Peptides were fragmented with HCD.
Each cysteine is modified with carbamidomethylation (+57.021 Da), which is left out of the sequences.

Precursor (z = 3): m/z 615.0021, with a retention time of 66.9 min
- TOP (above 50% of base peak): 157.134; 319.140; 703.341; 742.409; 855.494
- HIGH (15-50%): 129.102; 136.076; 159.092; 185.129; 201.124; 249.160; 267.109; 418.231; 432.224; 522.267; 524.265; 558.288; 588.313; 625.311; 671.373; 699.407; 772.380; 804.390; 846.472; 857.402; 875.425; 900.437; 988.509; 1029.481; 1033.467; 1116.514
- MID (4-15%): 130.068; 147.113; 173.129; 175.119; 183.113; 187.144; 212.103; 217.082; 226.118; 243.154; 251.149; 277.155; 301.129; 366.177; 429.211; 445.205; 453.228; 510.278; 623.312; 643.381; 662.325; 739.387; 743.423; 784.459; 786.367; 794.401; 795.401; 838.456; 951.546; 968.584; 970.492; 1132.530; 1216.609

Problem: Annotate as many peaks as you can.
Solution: 157.134 (a2+), 319.140 (y2+), 855.494 (b8+), 742.409 (b7+), 703.341 (y6+), 804.390 (y7+), 185.129 (b2+), 875.425 (y8+), 136.076 (imm Y), 588.313 (y5+), 432.224 (y3+), 201.124 (IS internal), 988.509 (y9+), 173.129 (IS-CO internal), 251.149 (IH internal), 445.205 (SNKD internal), 301.129 (y2-H2O+), 183.113 (IS-H2O internal), 968.584 (b9+), 217.082 (TN[+0.9840] internal), 951.546 (b9-NH3+), 970.492 (y9-H2O+), 1216.609 (y11+), 429.211 (y8-H2O++)

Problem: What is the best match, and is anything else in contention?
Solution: AIISNKDILATN[+0.9840]GVIHY [very high]

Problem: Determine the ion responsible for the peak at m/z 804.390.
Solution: The ion y7+ accounts for m/z 804.390: the last 7 residues (TNGVIHY), charge 1+.